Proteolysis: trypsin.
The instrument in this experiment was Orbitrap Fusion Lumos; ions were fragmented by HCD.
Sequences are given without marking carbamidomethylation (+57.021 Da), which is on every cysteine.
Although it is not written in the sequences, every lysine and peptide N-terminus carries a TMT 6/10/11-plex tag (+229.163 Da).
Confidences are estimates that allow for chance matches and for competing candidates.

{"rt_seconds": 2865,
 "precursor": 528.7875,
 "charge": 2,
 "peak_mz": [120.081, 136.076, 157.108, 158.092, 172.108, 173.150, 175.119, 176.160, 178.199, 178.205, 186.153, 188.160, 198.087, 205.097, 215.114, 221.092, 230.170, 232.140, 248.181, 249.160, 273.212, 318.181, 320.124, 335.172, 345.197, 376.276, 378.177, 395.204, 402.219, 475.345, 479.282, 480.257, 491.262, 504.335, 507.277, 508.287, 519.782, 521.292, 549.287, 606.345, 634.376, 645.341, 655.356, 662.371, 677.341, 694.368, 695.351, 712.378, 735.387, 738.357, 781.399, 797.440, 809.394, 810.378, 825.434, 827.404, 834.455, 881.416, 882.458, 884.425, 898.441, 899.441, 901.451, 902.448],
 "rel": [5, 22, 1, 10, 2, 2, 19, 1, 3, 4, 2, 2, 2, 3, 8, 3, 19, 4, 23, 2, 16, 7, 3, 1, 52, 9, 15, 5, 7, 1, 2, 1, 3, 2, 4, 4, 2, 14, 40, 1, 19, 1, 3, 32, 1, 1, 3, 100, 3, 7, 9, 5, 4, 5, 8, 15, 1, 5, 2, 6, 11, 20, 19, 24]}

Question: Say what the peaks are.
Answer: y1 (175.119), y2 (232.140), y3 (395.204), y4 (508.287), y5 (655.356), y6 (712.378), b1 (345.197), b2 (402.219), b3 (549.287), b4 (662.371), b5 (825.434), b6 (882.458), y1-H2O (157.108), y1-NH3 (158.092), y2-NH3 (215.114), y3-NH3 (378.177), y4-NH3 (491.262), y6-NH3 (695.351), b4-NH3 (645.341), a3 (521.292), a4 (634.376), a5 (797.440), parent-H2O++ (519.782), internal GF (205.097), internal YG (221.092), internal GFI (318.181), imm. F (120.081), imm. Y (136.076), intact tag (230.170)

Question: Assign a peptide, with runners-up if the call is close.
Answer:
1. N(deam)GFIYGR - 0.99

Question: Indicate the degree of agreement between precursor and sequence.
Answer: We calculate m/z 528.7874, so the error is +0.2 ppm.

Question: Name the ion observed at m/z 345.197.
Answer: For m/z 345.197, the assignment is b1: the first residue (N), charge 1+.

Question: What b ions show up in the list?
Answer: b1, b2, b3, b4, b5 and b6.